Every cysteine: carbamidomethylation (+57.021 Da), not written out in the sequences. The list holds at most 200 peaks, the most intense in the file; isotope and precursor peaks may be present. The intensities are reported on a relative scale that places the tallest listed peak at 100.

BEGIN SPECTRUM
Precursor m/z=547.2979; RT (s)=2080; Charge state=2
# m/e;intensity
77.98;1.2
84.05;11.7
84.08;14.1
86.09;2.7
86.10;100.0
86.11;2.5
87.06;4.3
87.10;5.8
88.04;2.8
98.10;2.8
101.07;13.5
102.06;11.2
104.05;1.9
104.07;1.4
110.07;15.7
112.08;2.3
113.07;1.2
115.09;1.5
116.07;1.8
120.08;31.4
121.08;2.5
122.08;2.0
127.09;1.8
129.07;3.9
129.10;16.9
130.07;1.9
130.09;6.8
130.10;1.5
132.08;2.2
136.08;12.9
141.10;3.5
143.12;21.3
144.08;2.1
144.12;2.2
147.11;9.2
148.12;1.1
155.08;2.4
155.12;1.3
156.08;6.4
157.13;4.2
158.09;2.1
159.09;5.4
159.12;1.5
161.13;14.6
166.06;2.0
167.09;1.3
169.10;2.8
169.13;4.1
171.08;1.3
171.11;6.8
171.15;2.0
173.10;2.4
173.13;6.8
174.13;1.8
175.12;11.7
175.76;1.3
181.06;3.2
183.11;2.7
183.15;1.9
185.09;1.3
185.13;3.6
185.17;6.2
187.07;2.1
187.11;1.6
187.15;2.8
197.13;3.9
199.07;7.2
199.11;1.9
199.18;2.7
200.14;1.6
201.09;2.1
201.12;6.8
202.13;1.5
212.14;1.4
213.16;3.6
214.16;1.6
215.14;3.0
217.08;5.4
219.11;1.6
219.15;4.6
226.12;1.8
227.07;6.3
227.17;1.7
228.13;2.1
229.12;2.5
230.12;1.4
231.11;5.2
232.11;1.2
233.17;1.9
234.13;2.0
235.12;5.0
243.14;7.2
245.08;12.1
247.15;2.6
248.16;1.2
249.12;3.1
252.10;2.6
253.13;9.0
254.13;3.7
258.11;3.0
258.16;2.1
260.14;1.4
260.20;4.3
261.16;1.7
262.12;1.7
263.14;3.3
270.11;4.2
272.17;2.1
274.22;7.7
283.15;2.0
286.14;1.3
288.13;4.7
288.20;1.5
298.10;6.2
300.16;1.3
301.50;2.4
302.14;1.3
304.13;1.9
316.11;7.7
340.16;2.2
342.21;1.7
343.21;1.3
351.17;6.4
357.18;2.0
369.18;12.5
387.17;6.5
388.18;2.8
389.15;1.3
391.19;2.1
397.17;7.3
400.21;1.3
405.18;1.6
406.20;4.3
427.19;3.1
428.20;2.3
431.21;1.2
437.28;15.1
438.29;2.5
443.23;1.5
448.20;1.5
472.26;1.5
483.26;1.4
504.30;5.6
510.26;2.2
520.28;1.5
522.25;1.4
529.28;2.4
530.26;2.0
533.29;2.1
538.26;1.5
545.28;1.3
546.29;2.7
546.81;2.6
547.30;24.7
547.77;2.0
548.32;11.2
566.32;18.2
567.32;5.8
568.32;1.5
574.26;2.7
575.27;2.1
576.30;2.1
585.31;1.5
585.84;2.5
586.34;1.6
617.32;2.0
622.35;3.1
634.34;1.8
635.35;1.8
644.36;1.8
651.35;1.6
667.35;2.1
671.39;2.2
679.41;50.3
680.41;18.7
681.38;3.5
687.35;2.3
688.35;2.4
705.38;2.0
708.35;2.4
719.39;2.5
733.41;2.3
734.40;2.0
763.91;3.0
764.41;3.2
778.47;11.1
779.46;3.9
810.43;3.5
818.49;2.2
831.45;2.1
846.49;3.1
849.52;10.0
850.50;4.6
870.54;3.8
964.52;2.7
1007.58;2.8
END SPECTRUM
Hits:
  EDAVLEYLK(+14.02) (prob. 35%)
  EDAVLE(+14.02)YLK (prob. 15%)
The peaks do not settle the modification site.
Ions assigned for the first candidate:
mz,ion
161.13,y1
274.22,y2
437.28,y3
566.32,y4
679.41,y5
778.47,y6
849.52,y7
245.08,b2
316.11,b3
143.12,y1-H2O
548.32,y4-H2O
227.07,b2-H2O
298.10,b3-H2O
397.17,b4-H2O
510.26,b5-H2O
102.06,a1
217.08,a2
547.30,p(2+)
171.11,int(AV)
185.17,int(VL-CO)
187.07,int(DA)
213.16,int(VL)
215.14,int(LE-CO)
243.14,int(LE)
286.14,int(DAV)
342.21,int(VLE)
84.05,E-H2O immonium
86.10,L/I immonium
88.04,D immonium
136.08,Y immonium
87.10,L/I immonium isotope
144.12,y1-H2O isotope
438.29,y3 isotope
567.32,y4 isotope
680.41,y5 isotope

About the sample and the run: Material from Homo sapiens was analysed. Recorded for this sample: material: kidney biopsy, formalin-fixed paraffin-embedded; clinical group: focal segmental glomerulosclerosis (children). Cleavage enzyme: trypsin. Which instrument and fragmentation? Q Exactive HF and HCD.